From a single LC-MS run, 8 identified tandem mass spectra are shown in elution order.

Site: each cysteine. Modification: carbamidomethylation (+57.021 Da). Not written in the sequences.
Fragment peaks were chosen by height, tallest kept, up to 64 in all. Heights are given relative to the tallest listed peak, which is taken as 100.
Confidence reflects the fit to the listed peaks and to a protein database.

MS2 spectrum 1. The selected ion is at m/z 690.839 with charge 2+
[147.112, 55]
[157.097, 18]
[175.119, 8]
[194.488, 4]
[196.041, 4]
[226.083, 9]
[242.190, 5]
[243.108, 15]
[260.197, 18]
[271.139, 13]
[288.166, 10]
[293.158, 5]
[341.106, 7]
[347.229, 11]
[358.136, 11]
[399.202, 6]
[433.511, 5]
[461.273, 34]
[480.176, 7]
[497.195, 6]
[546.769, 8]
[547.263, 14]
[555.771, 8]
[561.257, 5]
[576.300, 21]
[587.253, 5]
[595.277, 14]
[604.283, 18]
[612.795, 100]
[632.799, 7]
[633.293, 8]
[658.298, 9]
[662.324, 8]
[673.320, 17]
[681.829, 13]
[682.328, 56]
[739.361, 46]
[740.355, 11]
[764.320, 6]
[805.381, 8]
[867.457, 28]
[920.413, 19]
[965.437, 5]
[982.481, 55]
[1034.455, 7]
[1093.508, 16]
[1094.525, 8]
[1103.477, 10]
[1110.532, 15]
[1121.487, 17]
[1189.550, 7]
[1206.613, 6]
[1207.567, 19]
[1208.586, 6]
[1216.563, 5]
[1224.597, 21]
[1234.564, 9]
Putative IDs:
1. GVNQDKYDNSLK, confident
Bonds covered: 11 of 11
Order not fixed by the main ion series: none
What each peak is:
[147.112, 55] (y(1))
[157.097, 18] (b(2))
[175.119, 8] (?)
[194.488, 4] (?)
[196.041, 4] (?)
[226.083, 9] (?)
[242.190, 5] (?)
[243.108, 15] (NQ internal)
[260.197, 18] (y(2))
[271.139, 13] (b(3))
[288.166, 10] (?)
[293.158, 5] (?)
[341.106, 7] (?)
[347.229, 11] (y(3))
[358.136, 11] (NQD internal)
[399.202, 6] (b(4))
[433.511, 5] (?)
[461.273, 34] (y(4))
[480.176, 7] (?)
[497.195, 6] (b(5)-17)
[546.769, 8] (y(9)-18^2+)
[547.263, 14] (y(9)-17^2+)
[555.771, 8] (y(9)^2+)
[561.257, 5] (?)
[576.300, 21] (y(5))
[587.253, 5] (?)
[595.277, 14] (?)
[604.283, 18] (y(10)-17^2+)
[612.795, 100] (y(10)^2+)
[632.799, 7] (?)
[633.293, 8] (?)
[658.298, 9] (?)
[662.324, 8] (y(11)^2+)
[673.320, 17] (?)
[681.829, 13] (precursor-18^2+)
[682.328, 56] (precursor-17^2+)
[739.361, 46] (y(6))
[740.355, 11] (?)
[764.320, 6] (?)
[805.381, 8] (b(7))
[867.457, 28] (y(7))
[920.413, 19] (b(8))
[965.437, 5] (?)
[982.481, 55] (y(8))
[1034.455, 7] (b(9))
[1093.508, 16] (y(9)-17)
[1094.525, 8] (?)
[1103.477, 10] (b(10)-18)
[1110.532, 15] (y(9))
[1121.487, 17] (b(10))
[1189.550, 7] (?)
[1206.613, 6] (?)
[1207.567, 19] (y(10)-17)
[1208.586, 6] (?)
[1216.563, 5] (b(11)-18)
[1224.597, 21] (y(10))
[1234.564, 9] (b(11))

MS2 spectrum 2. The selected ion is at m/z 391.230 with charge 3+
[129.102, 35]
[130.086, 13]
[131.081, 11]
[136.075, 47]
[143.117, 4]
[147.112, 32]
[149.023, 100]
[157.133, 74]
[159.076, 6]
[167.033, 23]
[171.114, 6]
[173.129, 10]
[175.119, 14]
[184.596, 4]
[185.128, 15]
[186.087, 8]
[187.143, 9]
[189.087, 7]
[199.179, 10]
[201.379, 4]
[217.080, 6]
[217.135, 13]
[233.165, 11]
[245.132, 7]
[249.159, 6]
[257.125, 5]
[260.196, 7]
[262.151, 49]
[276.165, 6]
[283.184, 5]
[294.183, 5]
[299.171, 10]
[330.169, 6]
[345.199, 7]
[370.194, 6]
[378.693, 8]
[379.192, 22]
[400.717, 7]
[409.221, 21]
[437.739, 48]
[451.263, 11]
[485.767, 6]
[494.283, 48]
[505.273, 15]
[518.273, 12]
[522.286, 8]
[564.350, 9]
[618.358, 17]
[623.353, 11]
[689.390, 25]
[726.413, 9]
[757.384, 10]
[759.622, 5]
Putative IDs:
1. ALLGQALKDSR, confident
Bonds covered: 7 of 10
Order not fixed by the main ion series: A1-L2, G4-Q5, K8-D9
What each peak is:
[129.102, 35] (?)
[130.086, 13] (?)
[131.081, 11] (?)
[136.075, 47] (?)
[143.117, 4] (?)
[147.112, 32] (?)
[149.023, 100] (?)
[157.133, 74] (a(2))
[159.076, 6] (?)
[167.033, 23] (?)
[171.114, 6] (?)
[173.129, 10] (?)
[175.119, 14] (y(1))
[184.596, 4] (?)
[185.128, 15] (b(2))
[186.087, 8] (?)
[187.143, 9] (?)
[189.087, 7] (?)
[199.179, 10] (?)
[201.379, 4] (?)
[217.080, 6] (?)
[217.135, 13] (?)
[233.165, 11] (?)
[245.132, 7] (?)
[249.159, 6] (?)
[257.125, 5] (GQA internal)
[260.196, 7] (?)
[262.151, 49] (y(2))
[276.165, 6] (?)
[283.184, 5] (?)
[294.183, 5] (?)
[299.171, 10] (LGQ internal)
[330.169, 6] (?)
[345.199, 7] (y(6)^2+)
[370.194, 6] (?)
[378.693, 8] (?)
[379.192, 22] (?)
[400.717, 7] (y(7)-17^2+)
[409.221, 21] (?)
[437.739, 48] (y(8)^2+)
[451.263, 11] (?)
[485.767, 6] (y(9)-17^2+)
[494.283, 48] (y(9)^2+)
[505.273, 15] (y(4))
[518.273, 12] (?)
[522.286, 8] (?)
[564.350, 9] (?)
[618.358, 17] (y(5))
[623.353, 11] (?)
[689.390, 25] (y(6))
[726.413, 9] (?)
[757.384, 10] (?)
[759.622, 5] (?)

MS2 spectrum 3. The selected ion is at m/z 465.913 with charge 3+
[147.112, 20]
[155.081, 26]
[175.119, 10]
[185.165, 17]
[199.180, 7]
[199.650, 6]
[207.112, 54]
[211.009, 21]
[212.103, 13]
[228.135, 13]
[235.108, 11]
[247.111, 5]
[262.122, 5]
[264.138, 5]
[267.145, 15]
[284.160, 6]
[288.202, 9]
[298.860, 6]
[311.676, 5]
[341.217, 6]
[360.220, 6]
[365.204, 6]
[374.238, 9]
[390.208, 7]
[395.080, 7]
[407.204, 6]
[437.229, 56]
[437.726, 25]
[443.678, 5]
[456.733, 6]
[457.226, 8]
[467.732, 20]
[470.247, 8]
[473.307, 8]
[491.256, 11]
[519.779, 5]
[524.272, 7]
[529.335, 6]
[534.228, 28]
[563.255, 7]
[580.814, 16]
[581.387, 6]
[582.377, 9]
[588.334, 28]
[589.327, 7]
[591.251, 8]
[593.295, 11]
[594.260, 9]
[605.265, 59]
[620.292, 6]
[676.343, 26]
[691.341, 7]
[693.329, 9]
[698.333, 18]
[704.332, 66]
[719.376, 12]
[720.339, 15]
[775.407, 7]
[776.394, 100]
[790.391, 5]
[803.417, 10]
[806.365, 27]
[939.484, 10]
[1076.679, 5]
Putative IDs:
1. SFLLKDAETSQR selected as M+1, confident
Bonds covered: 9 of 11
Order not fixed by the main ion series: S1-F2, S10-Q11
What each peak is:
[147.112, 20] (?)
[155.081, 26] (?)
[175.119, 10] (y(1))
[185.165, 17] (?)
[199.180, 7] (?)
[199.650, 6] (?)
[207.112, 54] (a(2))
[211.009, 21] (?)
[212.103, 13] (?)
[228.135, 13] (?)
[235.108, 11] (b(2))
[247.111, 5] (?)
[262.122, 5] (?)
[264.138, 5] (?)
[267.145, 15] (?)
[284.160, 6] (?)
[288.202, 9] (?)
[298.860, 6] (?)
[311.676, 5] (?)
[341.217, 6] (?)
[360.220, 6] (?)
[365.204, 6] (?)
[374.238, 9] (?)
[390.208, 7] (y(3))
[395.080, 7] (?)
[407.204, 6] (?)
[437.229, 56] (?)
[437.726, 25] (?)
[443.678, 5] (?)
[456.733, 6] (?)
[457.226, 8] (?)
[467.732, 20] (y(8)^2+)
[470.247, 8] (?)
[473.307, 8] (?)
[491.256, 11] (y(4))
[519.779, 5] (?)
[524.272, 7] (y(9)^2+)
[529.335, 6] (?)
[534.228, 28] (?)
[563.255, 7] (?)
[580.814, 16] (y(10)^2+)
[581.387, 6] (?)
[582.377, 9] (?)
[588.334, 28] (?)
[589.327, 7] (?)
[591.251, 8] (?)
[593.295, 11] (?)
[594.260, 9] (?)
[605.265, 59] (?)
[620.292, 6] (y(5))
[676.343, 26] (?)
[691.341, 7] (y(6))
[693.329, 9] (?)
[698.333, 18] (?)
[704.332, 66] (?)
[719.376, 12] (?)
[720.339, 15] (?)
[775.407, 7] (?)
[776.394, 100] (?)
[790.391, 5] (?)
[803.417, 10] (?)
[806.365, 27] (y(7))
[939.484, 10] (?)
[1076.679, 5] (?)

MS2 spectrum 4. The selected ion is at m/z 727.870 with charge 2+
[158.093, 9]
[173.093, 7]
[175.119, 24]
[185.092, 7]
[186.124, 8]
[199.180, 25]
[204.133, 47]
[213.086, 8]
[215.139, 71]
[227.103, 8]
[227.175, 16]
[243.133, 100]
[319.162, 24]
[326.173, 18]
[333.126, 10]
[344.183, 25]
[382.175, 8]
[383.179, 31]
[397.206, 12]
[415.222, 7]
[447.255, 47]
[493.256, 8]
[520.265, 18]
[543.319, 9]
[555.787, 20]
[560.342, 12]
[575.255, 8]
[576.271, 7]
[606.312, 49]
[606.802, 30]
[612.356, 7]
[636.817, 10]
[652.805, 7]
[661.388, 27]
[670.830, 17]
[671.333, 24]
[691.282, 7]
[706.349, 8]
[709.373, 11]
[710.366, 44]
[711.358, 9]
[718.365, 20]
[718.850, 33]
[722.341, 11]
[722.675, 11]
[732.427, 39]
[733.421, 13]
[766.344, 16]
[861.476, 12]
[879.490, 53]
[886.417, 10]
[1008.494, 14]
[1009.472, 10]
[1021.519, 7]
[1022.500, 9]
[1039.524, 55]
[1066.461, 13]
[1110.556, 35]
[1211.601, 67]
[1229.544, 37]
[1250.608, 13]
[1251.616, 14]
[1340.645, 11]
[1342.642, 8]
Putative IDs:
1. IETACFATIKDGK selected as M+1, confident
Bonds covered: 11 of 12
Order not fixed by the main ion series: G12-K13
What each peak is:
[158.093, 9] (?)
[173.093, 7] (TA internal)
[175.119, 24] (?)
[185.092, 7] (?)
[186.124, 8] (y(2)-18)
[199.180, 25] (?)
[204.133, 47] (y(2))
[213.086, 8] (?)
[215.139, 71] (a(2))
[227.103, 8] (?)
[227.175, 16] (?)
[243.133, 100] (b(2))
[319.162, 24] (y(3))
[326.173, 18] (b(3)-18)
[333.126, 10] (?)
[344.183, 25] (b(3))
[382.175, 8] (?)
[383.179, 31] (?)
[397.206, 12] (b(4)-18)
[415.222, 7] (b(4))
[447.255, 47] (y(4))
[493.256, 8] (?)
[520.265, 18] (y(9)^2+)
[543.319, 9] (y(5)-17)
[555.787, 20] (y(10)^2+)
[560.342, 12] (y(5))
[575.255, 8] (b(5))
[576.271, 7] (?)
[606.312, 49] (y(11)^2+)
[606.802, 30] (?)
[612.356, 7] (?)
[636.817, 10] (?)
[652.805, 7] (?)
[661.388, 27] (y(6))
[670.830, 17] (y(12)^2+)
[671.333, 24] (y(12)^2+ iso1)
[691.282, 7] (?)
[706.349, 8] (?)
[709.373, 11] (?)
[710.366, 44] (?)
[711.358, 9] (?)
[718.365, 20] (precursor-18^2+)
[718.850, 33] (precursor-17^2+)
[722.341, 11] (?)
[722.675, 11] (?)
[732.427, 39] (y(7))
[733.421, 13] (?)
[766.344, 16] (?)
[861.476, 12] (y(8)-18)
[879.490, 53] (y(8))
[886.417, 10] (?)
[1008.494, 14] (?)
[1009.472, 10] (?)
[1021.519, 7] (y(9)-18)
[1022.500, 9] (y(9)-17)
[1039.524, 55] (y(9))
[1066.461, 13] (?)
[1110.556, 35] (y(10))
[1211.601, 67] (y(11))
[1229.544, 37] (?)
[1250.608, 13] (b(11))
[1251.616, 14] (b(11) iso1)
[1340.645, 11] (y(12))
[1342.642, 8] (?)

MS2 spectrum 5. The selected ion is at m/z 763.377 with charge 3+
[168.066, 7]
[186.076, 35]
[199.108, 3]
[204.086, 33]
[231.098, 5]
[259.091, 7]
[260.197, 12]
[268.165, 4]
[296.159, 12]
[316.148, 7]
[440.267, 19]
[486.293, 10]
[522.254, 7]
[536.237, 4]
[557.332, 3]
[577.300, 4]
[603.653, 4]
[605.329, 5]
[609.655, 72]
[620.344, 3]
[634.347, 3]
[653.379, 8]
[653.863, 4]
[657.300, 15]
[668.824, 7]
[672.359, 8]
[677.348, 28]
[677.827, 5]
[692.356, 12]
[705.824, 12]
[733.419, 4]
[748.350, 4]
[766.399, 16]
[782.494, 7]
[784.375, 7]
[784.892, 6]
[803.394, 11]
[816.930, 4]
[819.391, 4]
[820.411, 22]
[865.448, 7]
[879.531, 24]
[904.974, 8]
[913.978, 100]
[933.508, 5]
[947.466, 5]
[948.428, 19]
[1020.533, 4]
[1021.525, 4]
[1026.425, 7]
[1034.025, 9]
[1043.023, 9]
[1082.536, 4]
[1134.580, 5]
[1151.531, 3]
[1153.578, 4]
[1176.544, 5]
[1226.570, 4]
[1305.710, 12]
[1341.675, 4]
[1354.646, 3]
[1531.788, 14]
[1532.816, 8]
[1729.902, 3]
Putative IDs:
1. SDILKDPPSEANSIQSANATTK selected as M+1, fairly confident
Bonds covered: 10 of 21
Order not fixed by the main ion series: S1-I3, L4-K5, P7-E10, A17-K22
What each peak is:
[168.066, 7] (?)
[186.076, 35] (?)
[199.108, 3] (?)
[204.086, 33] (?)
[231.098, 5] (?)
[259.091, 7] (?)
[260.197, 12] (?)
[268.165, 4] (?)
[296.159, 12] (?)
[316.148, 7] (b(3))
[440.267, 19] (?)
[486.293, 10] (?)
[522.254, 7] (?)
[536.237, 4] (?)
[557.332, 3] (b(5))
[577.300, 4] (b(11)^2+)
[603.653, 4] (?)
[605.329, 5] (y(6))
[609.655, 72] (?)
[620.344, 3] (?)
[634.347, 3] (?)
[653.379, 8] (?)
[653.863, 4] (?)
[657.300, 15] (?)
[668.824, 7] (b(13)-18^2+)
[672.359, 8] (b(6))
[677.348, 28] (?)
[677.827, 5] (b(13)^2+)
[692.356, 12] (y(7))
[705.824, 12] (?)
[733.419, 4] (?)
[748.350, 4] (?)
[766.399, 16] (?)
[782.494, 7] (?)
[784.375, 7] (?)
[784.892, 6] (?)
[803.394, 11] (y(8)-17)
[816.930, 4] (?)
[819.391, 4] (?)
[820.411, 22] (y(8))
[865.448, 7] (?)
[879.531, 24] (?)
[904.974, 8] (?)
[913.978, 100] (?)
[933.508, 5] (y(9))
[947.466, 5] (?)
[948.428, 19] (?)
[1020.533, 4] (y(10))
[1021.525, 4] (?)
[1026.425, 7] (?)
[1034.025, 9] (y(20)-18^2+)
[1043.023, 9] (?)
[1082.536, 4] (b(10))
[1134.580, 5] (y(11))
[1151.531, 3] (?)
[1153.578, 4] (b(11))
[1176.544, 5] (?)
[1226.570, 4] (?)
[1305.710, 12] (?)
[1341.675, 4] (?)
[1354.646, 3] (b(13))
[1531.788, 14] (?)
[1532.816, 8] (?)
[1729.902, 3] (?)

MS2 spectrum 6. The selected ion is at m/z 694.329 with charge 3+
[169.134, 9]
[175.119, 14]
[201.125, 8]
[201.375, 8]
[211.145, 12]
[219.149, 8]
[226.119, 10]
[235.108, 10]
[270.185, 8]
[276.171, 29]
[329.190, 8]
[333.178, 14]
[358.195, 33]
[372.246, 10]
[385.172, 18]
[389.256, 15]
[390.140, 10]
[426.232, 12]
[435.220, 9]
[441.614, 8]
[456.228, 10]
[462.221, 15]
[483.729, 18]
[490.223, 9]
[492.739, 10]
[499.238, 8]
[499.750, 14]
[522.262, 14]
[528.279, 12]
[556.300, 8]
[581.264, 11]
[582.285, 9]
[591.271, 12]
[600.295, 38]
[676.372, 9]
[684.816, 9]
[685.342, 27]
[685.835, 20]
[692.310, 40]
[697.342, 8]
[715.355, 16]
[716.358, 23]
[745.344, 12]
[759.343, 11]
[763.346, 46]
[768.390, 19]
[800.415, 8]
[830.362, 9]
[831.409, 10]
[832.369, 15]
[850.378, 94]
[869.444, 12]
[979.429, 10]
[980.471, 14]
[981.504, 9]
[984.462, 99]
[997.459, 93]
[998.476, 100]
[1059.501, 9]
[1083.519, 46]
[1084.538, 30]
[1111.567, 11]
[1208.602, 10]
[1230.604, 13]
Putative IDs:
1. KGSPETPATDVFSATEEGEK selected as M+1, confident
Bonds covered: 12 of 19
Order not fixed by the main ion series: K1-T6, G18-K20
What each peak is:
[169.134, 9] (?)
[175.119, 14] (?)
[201.125, 8] (?)
[201.375, 8] (?)
[211.145, 12] (?)
[219.149, 8] (?)
[226.119, 10] (?)
[235.108, 10] (FS internal)
[270.185, 8] (?)
[276.171, 29] (?)
[329.190, 8] (?)
[333.178, 14] (y(3))
[358.195, 33] (?)
[372.246, 10] (?)
[385.172, 18] (PATD internal)
[389.256, 15] (?)
[390.140, 10] (?)
[426.232, 12] (?)
[435.220, 9] (b(9)^2+)
[441.614, 8] (?)
[456.228, 10] (?)
[462.221, 15] (y(4))
[483.729, 18] (b(10)-18^2+)
[490.223, 9] (y(9)-18^2+)
[492.739, 10] (b(10)^2+)
[499.238, 8] (?)
[499.750, 14] (?)
[522.262, 14] (?)
[528.279, 12] (?)
[556.300, 8] (?)
[581.264, 11] (?)
[582.285, 9] (b(6)-18)
[591.271, 12] (y(5))
[600.295, 38] (b(6))
[676.372, 9] (?)
[684.816, 9] (?)
[685.342, 27] (?)
[685.835, 20] (b(14)-18^2+)
[692.310, 40] (y(6))
[697.342, 8] (b(7))
[715.355, 16] (?)
[716.358, 23] (?)
[745.344, 12] (y(7)-18)
[759.343, 11] (?)
[763.346, 46] (y(7))
[768.390, 19] (b(8))
[800.415, 8] (?)
[830.362, 9] (?)
[831.409, 10] (?)
[832.369, 15] (y(8)-18)
[850.378, 94] (y(8))
[869.444, 12] (b(9))
[979.429, 10] (y(9)-18)
[980.471, 14] (?)
[981.504, 9] (?)
[984.462, 99] (b(10))
[997.459, 93] (y(9))
[998.476, 100] (?)
[1059.501, 9] (?)
[1083.519, 46] (b(11))
[1084.538, 30] (?)
[1111.567, 11] (?)
[1208.602, 10] (?)
[1230.604, 13] (b(12))

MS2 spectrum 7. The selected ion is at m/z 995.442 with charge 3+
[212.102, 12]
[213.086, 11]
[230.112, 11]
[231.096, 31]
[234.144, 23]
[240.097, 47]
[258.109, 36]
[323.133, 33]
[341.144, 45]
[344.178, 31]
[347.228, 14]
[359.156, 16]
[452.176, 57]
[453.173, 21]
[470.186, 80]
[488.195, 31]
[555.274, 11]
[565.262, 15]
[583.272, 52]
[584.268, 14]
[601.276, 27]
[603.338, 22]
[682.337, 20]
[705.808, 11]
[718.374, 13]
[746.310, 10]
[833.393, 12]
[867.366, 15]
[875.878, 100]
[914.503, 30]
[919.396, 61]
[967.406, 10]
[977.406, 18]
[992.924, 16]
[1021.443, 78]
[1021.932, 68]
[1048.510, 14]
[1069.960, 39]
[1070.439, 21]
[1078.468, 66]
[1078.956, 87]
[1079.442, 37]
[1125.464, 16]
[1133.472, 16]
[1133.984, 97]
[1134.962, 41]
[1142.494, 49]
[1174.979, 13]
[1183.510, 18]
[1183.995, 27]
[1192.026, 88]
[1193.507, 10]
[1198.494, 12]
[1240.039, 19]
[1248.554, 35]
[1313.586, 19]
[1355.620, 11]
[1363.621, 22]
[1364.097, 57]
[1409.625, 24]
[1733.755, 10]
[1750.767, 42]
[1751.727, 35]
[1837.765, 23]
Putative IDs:
1. EQTEIVQNGFSPEDNSCSKDDQQLSK selected as M+1, confident
Bonds covered: 17 of 25
Order not fixed by the main ion series: E1-Q2, P12-D14, N15-C17, S18-K19, S25-K26
What each peak is:
[212.102, 12] (?)
[213.086, 11] (TE-18 internal)
[230.112, 11] (a(2))
[231.096, 31] (TE internal)
[234.144, 23] (y(2))
[240.097, 47] (b(2)-18)
[258.109, 36] (b(2))
[323.133, 33] (?)
[341.144, 45] (b(3)-18)
[344.178, 31] (TEI internal)
[347.228, 14] (y(3))
[359.156, 16] (b(3))
[452.176, 57] (?)
[453.173, 21] (?)
[470.186, 80] (b(4)-18)
[488.195, 31] (b(4))
[555.274, 11] (?)
[565.262, 15] (?)
[583.272, 52] (b(5)-18)
[584.268, 14] (?)
[601.276, 27] (b(5))
[603.338, 22] (y(5))
[682.337, 20] (b(6)-18)
[705.808, 11] (?)
[718.374, 13] (y(6))
[746.310, 10] (?)
[833.393, 12] (y(7))
[867.366, 15] (y(15)-17^2+)
[875.878, 100] (y(15)^2+)
[914.503, 30] (?)
[919.396, 61] (y(16)^2+)
[967.406, 10] (?)
[977.406, 18] (?)
[992.924, 16] (y(17)^2+)
[1021.443, 78] (y(18)^2+)
[1021.932, 68] (?)
[1048.510, 14] (y(9))
[1069.960, 39] (y(19)-17^2+)
[1070.439, 21] (?)
[1078.468, 66] (y(19)^2+)
[1078.956, 87] (?)
[1079.442, 37] (?)
[1125.464, 16] (?)
[1133.472, 16] (b(20)^2+)
[1133.984, 97] (y(20)-17^2+)
[1134.962, 41] (?)
[1142.494, 49] (y(20)^2+)
[1174.979, 13] (?)
[1183.510, 18] (y(21)-17^2+)
[1183.995, 27] (?)
[1192.026, 88] (y(21)^2+)
[1193.507, 10] (?)
[1198.494, 12] (?)
[1240.039, 19] (y(22)-17^2+)
[1248.554, 35] (y(22)^2+)
[1313.586, 19] (b(12)-17)
[1355.620, 11] (?)
[1363.621, 22] (y(24)^2+)
[1364.097, 57] (?)
[1409.625, 24] (y(12))
[1733.755, 10] (y(15)-17)
[1750.767, 42] (y(15))
[1751.727, 35] (?)
[1837.765, 23] (y(16))

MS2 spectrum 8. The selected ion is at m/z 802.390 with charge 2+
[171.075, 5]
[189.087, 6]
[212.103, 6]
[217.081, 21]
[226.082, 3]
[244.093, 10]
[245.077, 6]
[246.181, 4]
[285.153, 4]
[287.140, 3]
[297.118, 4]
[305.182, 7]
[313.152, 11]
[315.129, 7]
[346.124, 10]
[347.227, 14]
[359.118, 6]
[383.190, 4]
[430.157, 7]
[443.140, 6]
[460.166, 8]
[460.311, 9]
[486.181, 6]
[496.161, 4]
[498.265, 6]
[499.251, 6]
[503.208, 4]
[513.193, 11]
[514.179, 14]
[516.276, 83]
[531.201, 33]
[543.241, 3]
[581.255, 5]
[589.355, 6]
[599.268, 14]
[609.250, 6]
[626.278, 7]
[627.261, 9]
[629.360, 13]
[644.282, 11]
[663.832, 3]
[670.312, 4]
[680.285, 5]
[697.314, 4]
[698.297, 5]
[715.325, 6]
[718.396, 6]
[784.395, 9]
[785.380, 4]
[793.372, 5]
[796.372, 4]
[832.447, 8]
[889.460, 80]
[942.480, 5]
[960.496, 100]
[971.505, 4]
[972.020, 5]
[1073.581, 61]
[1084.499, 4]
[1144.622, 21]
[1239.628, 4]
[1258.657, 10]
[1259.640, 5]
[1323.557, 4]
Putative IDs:
1. TDENALAGNEELTVK, confident
Bonds covered: 12 of 14
Order not fixed by the main ion series: T1-D2, V14-K15
What each peak is:
[171.075, 5] (?)
[189.087, 6] (a(2))
[212.103, 6] (?)
[217.081, 21] (b(2))
[226.082, 3] (EN-18 internal)
[244.093, 10] (EN internal)
[245.077, 6] (DE internal)
[246.181, 4] (y(2))
[285.153, 4] (?)
[287.140, 3] (?)
[297.118, 4] (ENA-18 internal)
[305.182, 7] (?)
[313.152, 11] (?)
[315.129, 7] (ENA internal)
[346.124, 10] (b(3))
[347.227, 14] (y(3))
[359.118, 6] (DEN internal)
[383.190, 4] (?)
[430.157, 7] (DENA internal)
[443.140, 6] (b(4)-17)
[460.166, 8] (b(4))
[460.311, 9] (y(4))
[486.181, 6] (?)
[496.161, 4] (?)
[498.265, 6] (?)
[499.251, 6] (?)
[503.208, 4] (a(5))
[513.193, 11] (b(5)-18)
[514.179, 14] (b(5)-17)
[516.276, 83] (?)
[531.201, 33] (b(5))
[543.241, 3] (?)
[581.255, 5] (?)
[589.355, 6] (y(5))
[599.268, 14] (?)
[609.250, 6] (?)
[626.278, 7] (b(6)-18)
[627.261, 9] (b(6)-17)
[629.360, 13] (?)
[644.282, 11] (b(6))
[663.832, 3] (?)
[670.312, 4] (?)
[680.285, 5] (?)
[697.314, 4] (b(7)-18)
[698.297, 5] (b(7)-17)
[715.325, 6] (b(7))
[718.396, 6] (y(6))
[784.395, 9] (?)
[785.380, 4] (?)
[793.372, 5] (?)
[796.372, 4] (?)
[832.447, 8] (y(7))
[889.460, 80] (y(8))
[942.480, 5] (y(9)-18)
[960.496, 100] (y(9))
[971.505, 4] (?)
[972.020, 5] (?)
[1073.581, 61] (y(10))
[1084.499, 4] (?)
[1144.622, 21] (y(11))
[1239.628, 4] (?)
[1258.657, 10] (y(12))
[1259.640, 5] (?)
[1323.557, 4] (?)

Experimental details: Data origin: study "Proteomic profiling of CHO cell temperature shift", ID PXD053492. The sample derives from Cricetulus griseus. Sample details: strain: CHO-K1 (monoclonal antibody producing); material: cells; medium: SFM-II; treatment: 37 °C (no shift). The proteins were cleaved with trypsin. Fragmentation: HCD; instrument: Orbitrap Eclipse.